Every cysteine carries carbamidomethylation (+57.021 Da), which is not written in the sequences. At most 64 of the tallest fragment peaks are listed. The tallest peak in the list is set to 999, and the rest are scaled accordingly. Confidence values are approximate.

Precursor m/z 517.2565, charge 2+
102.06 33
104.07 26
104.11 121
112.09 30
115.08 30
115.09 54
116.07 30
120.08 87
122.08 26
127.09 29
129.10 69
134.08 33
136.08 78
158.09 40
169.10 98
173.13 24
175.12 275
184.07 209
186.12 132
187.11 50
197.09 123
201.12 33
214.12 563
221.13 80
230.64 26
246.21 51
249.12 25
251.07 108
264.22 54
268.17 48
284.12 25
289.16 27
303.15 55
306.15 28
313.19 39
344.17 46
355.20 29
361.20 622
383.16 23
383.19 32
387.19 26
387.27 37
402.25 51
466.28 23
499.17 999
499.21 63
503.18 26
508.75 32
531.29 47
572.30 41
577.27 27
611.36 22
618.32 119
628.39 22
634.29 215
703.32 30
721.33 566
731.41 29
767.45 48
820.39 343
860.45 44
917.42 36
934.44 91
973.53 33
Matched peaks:
175.12: y1 +R
361.20: y2 +W
577.27: y4 +TD
634.29: y5 +G
721.33: y6 +S
820.39: y7 +V
934.44: y8 +N
214.12: b2 +VN
313.19: b3 +V
158.09: y1-NH3
344.17: y2-NH3
703.32: y6-H2O
917.42: y8-NH3
197.09: b2-NH3
383.19: b4-NH3
186.12: a2
169.10: internal VS-H2O
187.11: internal VS
112.09: imm R-NH3
Sequences that fit:
#1 VNVSGTDWR (0.99)
Molecular formula: C44H68N14O15
Error: -0.4 ppm
Cleavages seen: 7 of 8
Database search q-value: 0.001
Neutral mass: 1032.498 Da
Order taken from the database: T6-D7

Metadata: Sample conditions: material: paint reconstruction (mock-up). The peptides result from digestion with trypsin. MS2 fragmentation method: HCD.